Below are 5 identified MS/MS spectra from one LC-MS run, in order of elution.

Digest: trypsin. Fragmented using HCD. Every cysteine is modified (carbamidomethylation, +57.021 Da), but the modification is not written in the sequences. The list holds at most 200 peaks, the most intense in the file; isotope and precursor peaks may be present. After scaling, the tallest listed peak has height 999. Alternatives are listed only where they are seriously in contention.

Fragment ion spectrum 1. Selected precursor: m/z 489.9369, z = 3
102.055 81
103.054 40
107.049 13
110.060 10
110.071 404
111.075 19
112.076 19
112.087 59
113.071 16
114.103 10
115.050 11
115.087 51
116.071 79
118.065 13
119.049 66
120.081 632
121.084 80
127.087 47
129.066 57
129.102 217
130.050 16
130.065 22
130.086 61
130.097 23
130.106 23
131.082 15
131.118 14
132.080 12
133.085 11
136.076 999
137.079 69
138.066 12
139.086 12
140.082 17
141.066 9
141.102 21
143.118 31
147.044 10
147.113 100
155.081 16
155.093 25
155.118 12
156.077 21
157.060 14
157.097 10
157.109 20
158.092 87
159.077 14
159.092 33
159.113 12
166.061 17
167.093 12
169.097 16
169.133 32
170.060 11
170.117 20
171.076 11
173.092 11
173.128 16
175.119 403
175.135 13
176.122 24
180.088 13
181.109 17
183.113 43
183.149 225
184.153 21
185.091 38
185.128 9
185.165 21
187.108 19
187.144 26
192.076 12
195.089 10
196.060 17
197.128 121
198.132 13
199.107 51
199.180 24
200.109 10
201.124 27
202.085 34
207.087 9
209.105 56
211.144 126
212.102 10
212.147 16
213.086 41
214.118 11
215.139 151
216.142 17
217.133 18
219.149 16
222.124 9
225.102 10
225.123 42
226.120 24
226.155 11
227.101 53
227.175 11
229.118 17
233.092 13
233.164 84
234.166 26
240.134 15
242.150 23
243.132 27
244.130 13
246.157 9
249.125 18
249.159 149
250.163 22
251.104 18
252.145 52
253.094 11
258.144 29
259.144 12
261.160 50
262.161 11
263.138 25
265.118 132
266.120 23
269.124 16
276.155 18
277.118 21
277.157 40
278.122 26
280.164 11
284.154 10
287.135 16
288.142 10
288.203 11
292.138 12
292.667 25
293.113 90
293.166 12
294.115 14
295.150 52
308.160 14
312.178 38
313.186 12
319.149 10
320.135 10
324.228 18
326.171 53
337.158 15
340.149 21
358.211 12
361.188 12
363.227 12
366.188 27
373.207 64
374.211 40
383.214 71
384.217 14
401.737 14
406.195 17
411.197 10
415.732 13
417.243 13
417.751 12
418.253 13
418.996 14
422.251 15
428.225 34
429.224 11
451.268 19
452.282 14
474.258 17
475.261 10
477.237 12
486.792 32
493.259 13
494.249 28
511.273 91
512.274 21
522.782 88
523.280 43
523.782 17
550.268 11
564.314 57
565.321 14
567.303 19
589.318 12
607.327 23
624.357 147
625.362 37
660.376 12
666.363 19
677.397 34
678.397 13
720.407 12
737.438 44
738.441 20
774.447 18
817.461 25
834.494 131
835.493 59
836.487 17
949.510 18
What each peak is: y1+ +R at 175.119, y2+ +H at 312.178, y3+ +A at 383.214, y4+ +Q at 511.273, y5+ +L at 624.357, y6+ +L at 737.438, y7+ +P at 834.494, y7++ at 417.751, b2+ +IY at 277.157, b3+ +E at 406.195, y1-H2O+ at 157.109, y1-NH3+ at 158.092, y2-NH3+ at 295.150, y3-NH3+ at 366.188, y4-H2O+ at 493.259, y4-NH3+ at 494.249, y5-NH3+ at 607.327, y6-NH3+ at 720.407, y7-NH3+ at 817.461, b2-H2O+ at 259.144, a2+ at 249.159, int. LQA at 313.186, int. PLL at 324.228, int. IDP at 326.171, imm E at 102.055, imm H at 110.071, imm R-NH3 at 112.087, imm Y at 136.076, imm H M+1 at 111.075, imm Y M+1 at 137.079, y1+ M+1 at 176.122, a2+ M+1 at 250.163, y3+ M+1 at 384.217, y4+ M+1 at 512.274, y5+ M+1 at 625.362, y6+ M+1 at 738.441, y7+ M+1 at 835.493
Best candidate: IYEIDPLLQAHR
Match probability: 99%
Calculated mass: 1466.7882 Da
Precursor mass error: +0.5 ppm
Backbone bonds with an ion: 9 of 11
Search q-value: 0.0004

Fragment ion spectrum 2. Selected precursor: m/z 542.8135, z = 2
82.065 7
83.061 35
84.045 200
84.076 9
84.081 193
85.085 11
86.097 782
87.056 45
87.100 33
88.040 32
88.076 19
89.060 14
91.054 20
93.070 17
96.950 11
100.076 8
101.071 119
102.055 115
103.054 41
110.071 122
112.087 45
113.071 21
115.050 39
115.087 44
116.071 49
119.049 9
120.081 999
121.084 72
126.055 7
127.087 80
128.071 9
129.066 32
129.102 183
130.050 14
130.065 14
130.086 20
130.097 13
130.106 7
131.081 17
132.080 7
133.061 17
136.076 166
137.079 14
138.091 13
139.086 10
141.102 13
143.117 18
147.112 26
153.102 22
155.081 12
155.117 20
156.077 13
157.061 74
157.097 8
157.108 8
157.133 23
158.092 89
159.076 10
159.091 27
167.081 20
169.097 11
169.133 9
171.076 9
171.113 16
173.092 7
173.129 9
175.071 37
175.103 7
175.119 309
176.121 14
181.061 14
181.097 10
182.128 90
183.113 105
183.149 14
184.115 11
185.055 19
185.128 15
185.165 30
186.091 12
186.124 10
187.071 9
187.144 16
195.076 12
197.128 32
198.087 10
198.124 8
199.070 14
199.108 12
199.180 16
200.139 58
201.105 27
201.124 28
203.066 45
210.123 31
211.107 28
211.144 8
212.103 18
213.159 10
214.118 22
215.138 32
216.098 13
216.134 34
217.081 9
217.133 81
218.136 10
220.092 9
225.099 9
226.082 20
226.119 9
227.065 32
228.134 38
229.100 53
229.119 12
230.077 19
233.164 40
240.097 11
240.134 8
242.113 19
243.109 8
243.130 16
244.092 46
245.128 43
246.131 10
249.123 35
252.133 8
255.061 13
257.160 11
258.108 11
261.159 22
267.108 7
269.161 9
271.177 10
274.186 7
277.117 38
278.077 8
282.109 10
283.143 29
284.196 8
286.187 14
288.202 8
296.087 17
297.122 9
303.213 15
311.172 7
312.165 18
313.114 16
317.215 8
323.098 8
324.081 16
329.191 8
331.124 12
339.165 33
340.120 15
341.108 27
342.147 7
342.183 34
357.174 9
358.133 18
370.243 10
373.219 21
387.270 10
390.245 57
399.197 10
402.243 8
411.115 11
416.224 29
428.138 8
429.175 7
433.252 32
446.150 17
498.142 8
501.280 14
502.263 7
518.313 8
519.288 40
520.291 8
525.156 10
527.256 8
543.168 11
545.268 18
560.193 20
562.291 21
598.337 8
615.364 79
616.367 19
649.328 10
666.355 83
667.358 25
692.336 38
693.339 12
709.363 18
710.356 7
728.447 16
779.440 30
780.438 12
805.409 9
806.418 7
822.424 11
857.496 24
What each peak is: y1+ +R at 175.119, y2+ +V at 274.186, y3+ +L at 387.270, y4+ +M at 518.313, y5+ +P at 615.364, y6+ +I at 728.447, y7+ +E at 857.496, b2+ +QV at 228.134, b3+ +E at 357.174, y1-H2O+ at 157.108, y1-NH3+ at 158.092, y2-NH3+ at 257.160, y3-NH3+ at 370.243, y4-NH3+ at 501.280, y5-NH3+ at 598.337, b2-H2O+ at 210.123, b2-NH3+ at 211.107, b3-H2O+ at 339.165, a1+ at 101.071, a2+ at 200.139, int. IPM at 342.183, imm E-H2O at 84.045, imm L/I at 86.097, imm E at 102.055, imm R-NH3 at 112.087, imm L/I M+1 at 87.100, y1+ M+1 at 176.121, y5+ M+1 at 616.367
Best candidate: QVEIPMLVR
Match probability: 95%
Calculated mass: 1083.6111 Da
Precursor mass error: +1.3 ppm
Backbone bonds with an ion: 7 of 8
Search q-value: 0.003

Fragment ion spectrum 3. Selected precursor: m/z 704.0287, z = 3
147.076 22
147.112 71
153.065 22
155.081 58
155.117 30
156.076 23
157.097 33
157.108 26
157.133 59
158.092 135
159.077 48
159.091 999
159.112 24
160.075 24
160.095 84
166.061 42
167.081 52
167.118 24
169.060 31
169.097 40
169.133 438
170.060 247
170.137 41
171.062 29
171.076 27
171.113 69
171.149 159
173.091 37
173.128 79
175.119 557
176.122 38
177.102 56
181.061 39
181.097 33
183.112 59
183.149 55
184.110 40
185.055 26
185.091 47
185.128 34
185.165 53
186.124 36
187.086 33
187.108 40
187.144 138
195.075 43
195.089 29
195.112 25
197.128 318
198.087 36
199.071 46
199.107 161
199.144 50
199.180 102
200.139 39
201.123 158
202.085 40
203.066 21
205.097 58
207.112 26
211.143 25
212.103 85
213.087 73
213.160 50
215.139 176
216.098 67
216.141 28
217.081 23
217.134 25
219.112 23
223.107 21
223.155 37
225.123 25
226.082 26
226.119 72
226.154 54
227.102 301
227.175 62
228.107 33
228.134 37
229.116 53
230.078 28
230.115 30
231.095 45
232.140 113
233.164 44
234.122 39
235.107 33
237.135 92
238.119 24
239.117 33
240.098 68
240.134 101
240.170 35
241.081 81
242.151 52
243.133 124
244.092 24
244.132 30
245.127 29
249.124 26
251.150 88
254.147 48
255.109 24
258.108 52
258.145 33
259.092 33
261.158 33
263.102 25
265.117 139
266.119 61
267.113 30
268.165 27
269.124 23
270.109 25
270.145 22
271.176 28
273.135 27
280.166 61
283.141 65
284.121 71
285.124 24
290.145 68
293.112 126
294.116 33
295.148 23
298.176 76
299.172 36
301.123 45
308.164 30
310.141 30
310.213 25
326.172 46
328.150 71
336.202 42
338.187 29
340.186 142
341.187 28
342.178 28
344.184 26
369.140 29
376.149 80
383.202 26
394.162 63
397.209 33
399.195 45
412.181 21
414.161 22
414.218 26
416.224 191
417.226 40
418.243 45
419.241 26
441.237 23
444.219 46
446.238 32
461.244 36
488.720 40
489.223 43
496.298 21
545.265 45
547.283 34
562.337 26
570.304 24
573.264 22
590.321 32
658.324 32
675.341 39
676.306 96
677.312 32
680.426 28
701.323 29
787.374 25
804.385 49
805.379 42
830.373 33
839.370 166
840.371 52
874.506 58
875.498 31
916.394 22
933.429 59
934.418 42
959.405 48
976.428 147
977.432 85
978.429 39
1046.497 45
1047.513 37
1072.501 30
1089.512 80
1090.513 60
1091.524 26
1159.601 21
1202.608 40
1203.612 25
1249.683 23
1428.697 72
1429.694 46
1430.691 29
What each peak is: y1+ +R at 175.119, y4+ +GPS at 416.224, y5+ +E at 545.265, y5++ at 273.135, y6+ +M at 676.306, y7+ +Y at 839.370, y8+ +H at 976.428, y8++ at 488.720, y9+ +L at 1089.512, y10+ +I at 1202.608, y12+ +PE at 1428.697, b2+ +VV at 199.144, y1-H2O+ at 157.108, y1-NH3+ at 158.092, y2-NH3+ at 245.127, y3-NH3+ at 342.178, y4-NH3+ at 399.195, y8-NH3+ at 959.405, a2+ at 171.149, int. PVT-H2O at 280.166, int. EGP at 284.121, int. PVT at 298.176, int. TPE-H2O at 310.141, int. TPE at 328.150, int. PEI at 340.186, int. TPEI at 441.237, imm W at 159.091, imm W M+1 at 160.095, y1+ M+1 at 176.122, int. EGP M+1 at 285.124, int. PEI M+1 at 341.187, y4+ M+1 at 417.226, y8++ M+1 at 489.223, y6+ M+1 at 677.312, y7+ M+1 at 840.371, y8+ M+1 at 977.432, y8+ M+2 at 978.429, y9+ M+1 at 1090.513, y9+ M+2 at 1091.524, y10+ M+1 at 1203.612, y12+ M+1 at 1429.694, y12+ M+2 at 1430.691
Best candidate: VVWPVTPEILHYMEGPSR
Match probability: 99%
Calculated mass: 2109.0717 Da
Precursor mass error: -3.5 ppm
Backbone bonds with an ion: 10 of 17
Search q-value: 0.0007

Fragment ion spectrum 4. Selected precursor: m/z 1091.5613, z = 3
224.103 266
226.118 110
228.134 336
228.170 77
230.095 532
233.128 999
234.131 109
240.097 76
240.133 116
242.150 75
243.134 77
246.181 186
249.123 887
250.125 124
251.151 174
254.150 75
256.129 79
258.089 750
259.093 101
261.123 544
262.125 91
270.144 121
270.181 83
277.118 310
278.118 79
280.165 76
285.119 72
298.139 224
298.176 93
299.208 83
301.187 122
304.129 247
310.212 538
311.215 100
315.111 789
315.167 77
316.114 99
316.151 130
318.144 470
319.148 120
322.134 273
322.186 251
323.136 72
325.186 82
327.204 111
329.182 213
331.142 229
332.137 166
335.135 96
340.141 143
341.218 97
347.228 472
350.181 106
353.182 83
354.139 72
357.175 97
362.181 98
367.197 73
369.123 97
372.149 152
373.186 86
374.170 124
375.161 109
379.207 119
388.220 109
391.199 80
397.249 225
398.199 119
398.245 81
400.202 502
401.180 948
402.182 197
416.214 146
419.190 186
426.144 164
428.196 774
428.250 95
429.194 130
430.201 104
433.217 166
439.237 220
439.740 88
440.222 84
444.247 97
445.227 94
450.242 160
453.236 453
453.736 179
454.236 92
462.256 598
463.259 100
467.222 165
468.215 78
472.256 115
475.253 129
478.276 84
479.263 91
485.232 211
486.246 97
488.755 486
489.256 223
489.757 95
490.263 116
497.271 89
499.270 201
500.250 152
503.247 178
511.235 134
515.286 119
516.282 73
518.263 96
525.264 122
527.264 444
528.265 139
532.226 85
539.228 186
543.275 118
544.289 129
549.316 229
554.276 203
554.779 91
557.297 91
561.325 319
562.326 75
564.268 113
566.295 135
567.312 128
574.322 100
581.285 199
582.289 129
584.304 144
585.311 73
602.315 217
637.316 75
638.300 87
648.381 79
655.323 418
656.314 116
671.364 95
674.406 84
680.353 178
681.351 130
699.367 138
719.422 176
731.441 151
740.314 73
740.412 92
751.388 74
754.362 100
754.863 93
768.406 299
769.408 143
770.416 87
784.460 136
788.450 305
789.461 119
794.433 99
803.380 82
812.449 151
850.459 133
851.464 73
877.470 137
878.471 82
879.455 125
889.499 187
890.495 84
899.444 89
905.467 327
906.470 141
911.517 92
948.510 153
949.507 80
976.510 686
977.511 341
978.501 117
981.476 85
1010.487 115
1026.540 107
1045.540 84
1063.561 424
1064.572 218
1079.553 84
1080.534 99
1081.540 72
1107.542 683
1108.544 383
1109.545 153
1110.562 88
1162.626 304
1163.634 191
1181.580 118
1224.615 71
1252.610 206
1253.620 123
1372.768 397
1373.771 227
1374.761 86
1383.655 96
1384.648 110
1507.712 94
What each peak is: y2+ +VK at 246.181, y3+ +T at 347.228, y4+ +D at 462.256, y5+ +V at 561.325, y6+ +L at 674.406, y8+ +GG at 788.450, y9+ +T at 889.499, y11+ +SS at 1063.561, y12+ +V at 1162.626, y14+ +PI at 1372.768, b2+ +FE at 277.118, b3+ +P at 374.170, b7+ at 803.380, b10+ +QLH at 1181.580, b11+ +A at 1252.610, b12+ +M at 1383.655, y2-H2O+ at 228.170, y4-H2O+ at 444.247, y4-NH3+ at 445.227, a2+ at 249.123, a11+ at 1224.615, a2+ M+1 at 250.125, y4+ M+1 at 463.259, y5+ M+1 at 562.326, y8+ M+1 at 789.461, y9+ M+1 at 890.495, y11+ M+1 at 1064.572, y12+ M+1 at 1163.634, b11+ M+1 at 1253.620, y14+ M+1 at 1373.771, b12+ M+1 at 1384.648
Best candidate: FEPCGLVQLHAMPYGTVPIVSSTGGLVDTVK
Match probability: 90%
Calculated mass: 3271.6621 Da
Precursor mass error: -0.0 ppm
Backbone bonds with an ion: 16 of 30
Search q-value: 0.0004

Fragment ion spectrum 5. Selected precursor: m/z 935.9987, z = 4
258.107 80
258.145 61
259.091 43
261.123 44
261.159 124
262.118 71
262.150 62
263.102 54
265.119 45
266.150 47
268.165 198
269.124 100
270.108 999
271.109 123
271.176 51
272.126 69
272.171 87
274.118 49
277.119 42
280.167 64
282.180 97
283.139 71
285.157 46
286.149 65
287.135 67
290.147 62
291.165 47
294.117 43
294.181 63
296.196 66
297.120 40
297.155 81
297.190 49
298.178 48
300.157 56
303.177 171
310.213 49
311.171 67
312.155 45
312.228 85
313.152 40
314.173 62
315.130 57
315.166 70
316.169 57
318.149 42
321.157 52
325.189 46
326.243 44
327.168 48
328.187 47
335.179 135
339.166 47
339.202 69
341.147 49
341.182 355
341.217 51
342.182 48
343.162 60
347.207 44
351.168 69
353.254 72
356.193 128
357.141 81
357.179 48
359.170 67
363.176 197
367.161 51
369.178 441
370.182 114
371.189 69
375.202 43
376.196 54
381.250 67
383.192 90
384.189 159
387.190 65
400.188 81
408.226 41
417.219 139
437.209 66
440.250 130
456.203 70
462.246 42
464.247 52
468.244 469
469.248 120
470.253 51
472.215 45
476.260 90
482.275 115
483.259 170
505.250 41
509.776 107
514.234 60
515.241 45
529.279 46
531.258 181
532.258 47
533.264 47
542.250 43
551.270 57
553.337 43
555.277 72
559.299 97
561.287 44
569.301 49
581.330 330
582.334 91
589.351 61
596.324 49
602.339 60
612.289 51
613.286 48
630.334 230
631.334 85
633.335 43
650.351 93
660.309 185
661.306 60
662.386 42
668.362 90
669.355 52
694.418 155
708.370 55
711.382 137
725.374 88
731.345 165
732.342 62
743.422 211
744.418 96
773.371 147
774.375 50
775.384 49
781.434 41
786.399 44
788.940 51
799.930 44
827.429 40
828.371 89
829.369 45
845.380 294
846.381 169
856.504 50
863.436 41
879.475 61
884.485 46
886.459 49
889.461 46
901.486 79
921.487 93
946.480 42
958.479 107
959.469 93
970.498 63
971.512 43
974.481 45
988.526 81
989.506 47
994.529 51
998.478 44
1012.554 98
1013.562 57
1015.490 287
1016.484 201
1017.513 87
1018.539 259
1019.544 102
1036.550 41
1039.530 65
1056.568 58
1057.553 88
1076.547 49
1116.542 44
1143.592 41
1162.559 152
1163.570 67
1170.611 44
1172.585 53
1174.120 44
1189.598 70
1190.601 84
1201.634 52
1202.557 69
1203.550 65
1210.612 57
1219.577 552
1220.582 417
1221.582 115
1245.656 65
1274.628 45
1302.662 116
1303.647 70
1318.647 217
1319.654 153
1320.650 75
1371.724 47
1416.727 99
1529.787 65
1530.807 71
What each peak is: y2+ +QR at 303.177, y3+ +N at 417.219, y4+ +N at 531.258, y5+ +E at 660.309, y6+ +A at 731.345, y7+ +N at 845.380, y8+ +I at 958.479, y9+ +G at 1015.490, y10+ +F at 1162.559, y11+ +G at 1219.577, y12+ +V at 1318.647, b3+ +LSP at 298.178, b6+ +GDV at 569.301, b7+ +V at 668.362, b8+ +I at 781.434, y2-NH3+ at 286.149, y3-NH3+ at 400.188, y4-NH3+ at 514.234, y7-NH3+ at 828.371, y9-NH3+ at 998.478, y11-NH3+ at 1202.557, y25-H2O++ at 1302.662, b3-H2O+ at 280.167, b7-H2O+ at 650.351, int. GFG at 262.118, int. PVA at 268.165, int. PGD at 270.108, int. GDV at 272.126, int. IPA at 282.180, int. GIN at 285.157, int. NAE-H2O at 297.120, int. SNL-H2O at 297.155, int. VVI at 312.228, int. NAE at 315.130, int. SNL at 315.166, int. VII at 326.243, int. IPAG at 339.202, int. LNL at 341.217, int. GINA at 356.193, int. SPGD at 357.141, int. PAGH at 363.176, int. PGDV at 369.178, int. GDVV at 371.189, int. GFGI at 375.202, int. PVAI at 381.250, int. PGDVV at 468.244, int. PAGHPV at 559.299, int. PGDVVI at 581.330, int. PGD M+1 at 271.109, int. PGDV M+1 at 370.182, int. PGDVV M+1 at 469.248, int. PGDVV M+2 at 470.253, y4+ M+1 at 532.258, int. PGDVVI M+1 at 582.334, y5+ M+1 at 661.306, y6+ M+1 at 732.342, y7-NH3+ M+1 at 829.369, y7+ M+1 at 846.381, y10+ M+1 at 1163.570, y11-NH3+ M+1 at 1203.550, y11+ M+1 at 1220.582, y11+ M+2 at 1221.582, y12+ M+1 at 1319.654, y12+ M+2 at 1320.650
Best candidate: LSPGDVVIIPAGHPVAISASSNLNLVGFGINAENNQR
Match probability: 90%
Calculated mass: 3739.9646 Da
Precursor mass error: +0.3 ppm
Backbone bonds with an ion: 15 of 36
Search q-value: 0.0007